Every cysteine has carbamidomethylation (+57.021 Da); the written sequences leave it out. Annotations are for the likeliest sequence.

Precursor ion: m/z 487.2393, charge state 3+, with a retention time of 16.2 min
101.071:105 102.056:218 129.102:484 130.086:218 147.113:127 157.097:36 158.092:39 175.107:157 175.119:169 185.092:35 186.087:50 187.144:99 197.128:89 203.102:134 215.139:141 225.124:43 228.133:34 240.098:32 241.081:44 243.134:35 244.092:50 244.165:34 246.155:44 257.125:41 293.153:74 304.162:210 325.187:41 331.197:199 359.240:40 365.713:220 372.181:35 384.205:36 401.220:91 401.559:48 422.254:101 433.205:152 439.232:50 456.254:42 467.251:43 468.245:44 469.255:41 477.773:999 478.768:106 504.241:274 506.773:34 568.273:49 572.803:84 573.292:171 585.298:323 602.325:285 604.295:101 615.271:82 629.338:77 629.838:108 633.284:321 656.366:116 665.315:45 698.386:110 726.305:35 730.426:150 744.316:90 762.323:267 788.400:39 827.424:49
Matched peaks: 175.119 y1 +R; 304.162 y2 +E; 433.205 y3 +E; 504.241 y4 +A; 633.284 y5 +E; 762.323 y6 +E; 456.254 b4; 585.298 b5 +E; 293.153 b5^2+; 698.386 b6 +L; 827.424 b7 +E; 158.092 y1-NH3; 615.271 y5-H2O; 744.316 y6-H2O; 439.232 b4-NH3; 568.273 b5-NH3; 101.071 immonium Q; 102.056 immonium E
Sequence: KAQQELEEAEER
Match confidence: firm
Error: +0.7 ppm
Explained intensity: 33%
Bond coverage: 8 of 11
Precursor neutral mass: 1458.696 Da

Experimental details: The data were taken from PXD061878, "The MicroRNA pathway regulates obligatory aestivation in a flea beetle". Sample origin: Psylliodes chrysocephalus. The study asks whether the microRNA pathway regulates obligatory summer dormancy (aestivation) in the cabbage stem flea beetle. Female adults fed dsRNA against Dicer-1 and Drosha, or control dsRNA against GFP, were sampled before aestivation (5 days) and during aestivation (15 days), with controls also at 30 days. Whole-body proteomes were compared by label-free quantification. Recorded for this sample: material: whole body, adult females (pool of 4). Peptides were generated by digestion with trypsin. Measured on Q Exactive (HCD).